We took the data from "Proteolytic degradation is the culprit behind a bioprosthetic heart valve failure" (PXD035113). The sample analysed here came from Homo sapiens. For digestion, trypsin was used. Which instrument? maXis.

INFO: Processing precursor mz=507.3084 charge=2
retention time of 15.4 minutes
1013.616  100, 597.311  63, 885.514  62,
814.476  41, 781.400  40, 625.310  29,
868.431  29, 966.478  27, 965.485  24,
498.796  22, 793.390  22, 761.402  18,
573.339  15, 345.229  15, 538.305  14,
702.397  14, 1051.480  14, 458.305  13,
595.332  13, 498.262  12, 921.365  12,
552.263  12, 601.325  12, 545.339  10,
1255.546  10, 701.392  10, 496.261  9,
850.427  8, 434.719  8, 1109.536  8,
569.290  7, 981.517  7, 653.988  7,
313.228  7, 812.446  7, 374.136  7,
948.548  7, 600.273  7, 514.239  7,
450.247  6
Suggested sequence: KALQDLGLR
Posterior probability: 99%
Lower-ranked matches: none
Precursor mass error: -0.7 ppm | Bond coverage: 6 of 8 | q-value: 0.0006 | Taxon: Homo sapiens | Order taken from the database: G7-R9
Annotated peaks:
  345.229 y3
  458.305 y4
  573.339 y5
  701.392 y6
  814.476 y7
  885.514 y8
  313.228 b3
  538.305 b5-H2O
  498.796 precursor-NH3 2+